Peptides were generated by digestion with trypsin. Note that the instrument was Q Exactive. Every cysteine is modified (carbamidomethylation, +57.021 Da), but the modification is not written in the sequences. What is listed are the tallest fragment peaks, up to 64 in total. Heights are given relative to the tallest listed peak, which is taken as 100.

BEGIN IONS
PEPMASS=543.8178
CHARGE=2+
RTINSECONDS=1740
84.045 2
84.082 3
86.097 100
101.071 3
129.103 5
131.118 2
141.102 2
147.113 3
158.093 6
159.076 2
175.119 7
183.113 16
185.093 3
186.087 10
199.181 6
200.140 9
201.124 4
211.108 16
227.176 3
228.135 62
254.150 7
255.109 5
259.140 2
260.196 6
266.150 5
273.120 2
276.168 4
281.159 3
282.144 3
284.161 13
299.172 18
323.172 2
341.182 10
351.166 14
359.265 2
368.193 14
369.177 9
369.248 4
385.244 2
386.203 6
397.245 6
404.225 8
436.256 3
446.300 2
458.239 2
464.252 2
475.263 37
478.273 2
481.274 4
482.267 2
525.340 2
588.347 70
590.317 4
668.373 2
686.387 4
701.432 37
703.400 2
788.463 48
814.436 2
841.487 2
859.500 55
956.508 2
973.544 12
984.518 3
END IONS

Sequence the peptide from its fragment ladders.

The precursor, m/z 543.8178 with charge state 2+, has neutral mass 1085.621 Da.

y series, read from the C-terminus, starting from water plus a proton (19.018):
y1 175.119: +156.101 = R
y2 276.168: +101.049 = T
y3 404.225: +128.057 = Q
y4 475.263: +71.038 = A
y5 588.347: +113.084 = L/I
y6 701.432: +113.085 = L/I
y7 788.463: +87.031 = S
y8 859.500: +71.037 = A
y9 973.544: +114.044 = N
What is left from the last y ion to MH+: 113.08 = L/I

b ladder as read from the N-terminus, with a proton (1.007) as the base:
b2 228.135: +227.128 = a gap that may be A + R, or L/I + N, or Q + V (this step gives no order)
b3 299.172: +71.037 = A
b4 386.203: +87.031 = S

LNASIIAQTR is the matched peptide, and its calculated mass is 1085.619 Da. The steps do not tell L from I, so the letters chosen there are not shown by the ladders.

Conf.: 99%
Peak assignments:
84.045	imm Q-NH3
86.097	imm L/I
101.071	imm Q
158.093	y1-NH3
159.076	int AS
175.119	y1
183.113	int SI-H2O
186.087	int NA
199.181	int II-CO
200.140	a2
201.124	int SI
211.108	b2-NH3
227.176	int II
228.135	b2
255.109	int NAS-H2O
259.140	y2-NH3
273.120	int NAS
276.168	y2
281.159	b3-H2O
282.144	b3-NH3
299.172	b3
368.193	b4-H2O
369.177	b4-NH3
385.244	int ASII
386.203	b4
404.225	y3
458.239	y4-NH3
475.263	y4
478.273	y9-H2O++
481.274	b5-H2O
588.347	y5
701.432	y6
788.463	y7
841.487	y8-H2O
859.500	y8
956.508	y9-NH3
973.544	y9